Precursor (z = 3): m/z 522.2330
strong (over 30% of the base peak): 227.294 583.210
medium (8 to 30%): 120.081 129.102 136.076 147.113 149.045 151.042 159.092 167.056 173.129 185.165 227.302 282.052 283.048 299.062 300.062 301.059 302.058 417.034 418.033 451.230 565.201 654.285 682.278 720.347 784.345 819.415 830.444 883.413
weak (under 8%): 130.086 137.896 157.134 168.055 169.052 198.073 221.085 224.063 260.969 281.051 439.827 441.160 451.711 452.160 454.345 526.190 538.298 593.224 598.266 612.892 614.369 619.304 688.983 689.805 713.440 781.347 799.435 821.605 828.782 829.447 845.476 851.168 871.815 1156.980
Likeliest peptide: HGTDDGVVWM(+15.99)NW(+3.99)K [fairly confident]
Molecular formula: C68H97N19O22S
Mass error: -0.3 ppm
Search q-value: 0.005
Source protein: Fibrinogen beta chain (FGB, P02675)
Protein's organism: Homo sapiens
Neutral mass: 1563.677 Da
Peaks accounted for: 147.113: y(1), 451.230: y(3), 598.266: y(4), 784.345: y(5), 883.413: y(6), 526.190: b(5), 583.210: b(6), 682.278: b(7), 781.347: b(8), 129.102: y(1)-H2O, 130.086: y(1)-NH3, 720.347: y(5)-CH4SO, 819.415: y(6)-CH4SO, 565.201: b(6)-H2O, 654.285: a(7), 452.160: internal M(+15.99)NW(+3.99), 159.092: imm(W)

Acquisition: In terms of species, the sample is from Homo sapiens. Protease used: trypsin. Spectra were acquired by HCD fragmentation; the instrument was Orbitrap Exploris 480.